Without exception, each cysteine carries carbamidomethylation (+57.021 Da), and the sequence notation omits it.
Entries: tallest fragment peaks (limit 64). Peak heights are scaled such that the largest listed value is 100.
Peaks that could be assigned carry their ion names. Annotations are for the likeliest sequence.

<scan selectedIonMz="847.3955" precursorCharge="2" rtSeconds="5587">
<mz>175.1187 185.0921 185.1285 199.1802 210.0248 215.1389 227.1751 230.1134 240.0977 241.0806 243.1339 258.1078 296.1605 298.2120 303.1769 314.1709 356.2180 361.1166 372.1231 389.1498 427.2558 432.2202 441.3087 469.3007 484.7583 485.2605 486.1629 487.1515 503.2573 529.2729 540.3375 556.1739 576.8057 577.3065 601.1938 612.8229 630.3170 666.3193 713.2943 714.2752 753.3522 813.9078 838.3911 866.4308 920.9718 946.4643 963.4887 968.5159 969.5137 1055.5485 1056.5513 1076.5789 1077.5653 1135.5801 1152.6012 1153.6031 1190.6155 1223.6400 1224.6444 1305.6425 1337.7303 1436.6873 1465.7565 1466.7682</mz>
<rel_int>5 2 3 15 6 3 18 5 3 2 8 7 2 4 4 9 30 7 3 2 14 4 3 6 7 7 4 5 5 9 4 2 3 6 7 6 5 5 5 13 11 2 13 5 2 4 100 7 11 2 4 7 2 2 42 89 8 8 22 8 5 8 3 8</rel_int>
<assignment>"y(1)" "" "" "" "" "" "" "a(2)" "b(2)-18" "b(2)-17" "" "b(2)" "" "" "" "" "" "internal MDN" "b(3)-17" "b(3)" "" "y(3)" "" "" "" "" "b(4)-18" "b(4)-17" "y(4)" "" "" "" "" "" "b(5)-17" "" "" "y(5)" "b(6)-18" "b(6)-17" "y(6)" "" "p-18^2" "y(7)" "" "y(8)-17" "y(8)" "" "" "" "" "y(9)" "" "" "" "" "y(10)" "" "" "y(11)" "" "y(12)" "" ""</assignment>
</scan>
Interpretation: QEMDNLPLSYAQER
Confidence: high
Next best: none in contention
PTMs: none; Calculated mass: 1692.7777 Da; From protein: PvdJ (pvdJ, Q9I181); Residues: 13-26; Neutral mass: 1692.776 Da; Order not fixed by the main ion series: Q1-E2, Q12-E13
Probably co-isolated: LIEIAPSPQLTPEQR, 2+, precursor 846.47. Ions: b(2) 227.1751, y(2) 303.1769, b(3) 356.2180, b(4) 469.3007, y(4) 529.2729, b(5) 540.3375, y(5) 630.3170, y(8) 968.5159, y(9) 1055.5485, y(10) 1152.6012, y(11) 1223.6400, y(13) 1465.7565

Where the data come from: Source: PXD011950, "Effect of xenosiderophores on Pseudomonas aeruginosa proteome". Sampled organism(s): Pseudomonas aeruginosa PAO1. The study asks how Pseudomonas aeruginosa changes its proteome when it senses siderophores made by other microbes (xenosiderophores). PAO1 was grown under iron starvation with or without different xenosiderophores, and cell lysates were analysed by shotgun proteomics in biological triplicates. Recorded for this sample: strain: PAO1; material: cell lysate; medium: iron-starvation medium. Protease used: trypsin. The instrument used was Q Exactive.